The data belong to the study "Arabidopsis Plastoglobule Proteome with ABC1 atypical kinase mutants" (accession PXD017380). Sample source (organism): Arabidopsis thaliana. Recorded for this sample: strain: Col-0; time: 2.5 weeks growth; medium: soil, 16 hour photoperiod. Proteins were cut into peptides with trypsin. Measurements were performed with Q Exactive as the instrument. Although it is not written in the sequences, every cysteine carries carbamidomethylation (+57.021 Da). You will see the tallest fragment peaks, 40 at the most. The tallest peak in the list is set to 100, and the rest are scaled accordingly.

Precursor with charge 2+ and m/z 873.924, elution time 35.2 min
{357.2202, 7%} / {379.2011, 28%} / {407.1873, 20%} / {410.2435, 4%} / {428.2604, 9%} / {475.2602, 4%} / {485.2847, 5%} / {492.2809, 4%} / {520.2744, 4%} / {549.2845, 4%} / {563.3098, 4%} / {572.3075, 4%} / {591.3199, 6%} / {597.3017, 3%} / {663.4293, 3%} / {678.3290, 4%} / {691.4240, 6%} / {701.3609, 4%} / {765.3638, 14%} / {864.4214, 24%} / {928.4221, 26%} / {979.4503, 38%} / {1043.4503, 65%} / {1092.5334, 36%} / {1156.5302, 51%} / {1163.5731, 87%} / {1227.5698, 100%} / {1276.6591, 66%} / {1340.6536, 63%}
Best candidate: YSGVIALDYSENM[Oxidation]LR (prob. 99%)
Elemental formula: C76H119N19O26S
Theoretical neutral mass: 1745.8294 Da
Intensity explained: 94%
Bond coverage: 8 of 14
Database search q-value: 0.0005
Organism: Arabidopsis thaliana
Peaks accounted for: 1227.5698: y10, 1163.5731: y10-CH4SO, 1276.6591: y11-CH4SO, 1043.4503: y8, 1340.6536: y11, 1156.5302: y9, 979.4503: y8-CH4SO, 1092.5334: y9-CH4SO, 379.2011: a4, 928.4221: y7, 864.4214: y7-CH4SO, 407.1873: b4, 765.3638: y6, 591.3199: b6, 485.2847: y4-CH4SO, 701.3609: y6-CH4SO, 520.2744: b5, 678.3290: y5, 549.2845: y4, 492.2809: a5